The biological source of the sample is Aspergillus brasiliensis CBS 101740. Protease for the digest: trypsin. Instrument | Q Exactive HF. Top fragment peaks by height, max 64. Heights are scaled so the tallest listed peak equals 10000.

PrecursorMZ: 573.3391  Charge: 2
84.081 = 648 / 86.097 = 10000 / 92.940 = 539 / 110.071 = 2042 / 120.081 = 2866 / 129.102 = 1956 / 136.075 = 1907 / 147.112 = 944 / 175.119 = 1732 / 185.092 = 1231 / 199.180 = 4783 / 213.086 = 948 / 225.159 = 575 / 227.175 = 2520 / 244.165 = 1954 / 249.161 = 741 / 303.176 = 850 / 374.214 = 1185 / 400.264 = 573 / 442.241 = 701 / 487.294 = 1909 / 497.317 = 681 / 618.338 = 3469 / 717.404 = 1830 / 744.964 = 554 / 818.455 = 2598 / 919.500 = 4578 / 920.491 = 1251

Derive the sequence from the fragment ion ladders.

For the precursor at m/z 573.3391 in charge state 2+, the neutral mass is 1144.664 Da.

y series, read from the C-terminus, beginning at water plus a proton (19.018):
y1 175.119: +156.101 = R
y 303.176: +128.057 = a mass that would fit Q, or A + G
y 374.214: +71.038 = A
y 487.294: +113.080 = L/I
y 618.338: +131.044 = M
y 717.404: +99.066 = V
y 818.455: +101.051 = T
y 919.500: +101.045 = T
From the final y ion to the full peptide (MH+): 226.17 = a mass that would fit L/I + L/I

Partial sequence: [226.17 Da]TTVMLA[128.057 Da]R. Each L may be isoleucine.

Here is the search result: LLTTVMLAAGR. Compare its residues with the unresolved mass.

The gap of 226.17 is LL, calculated 226.168.
The gap of 128.057 is AG, calculated 128.059.
Total: 1144.664 Da calculated, 1144.664 Da from the precursor.

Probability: 99%
Marked peaks:
86.097,imm. L/I
175.119,y1
199.180,a2
227.175,b2
303.176,y3
374.214,y4
487.294,y5
618.338,y6
717.404,y7
818.455,y8
919.500,y9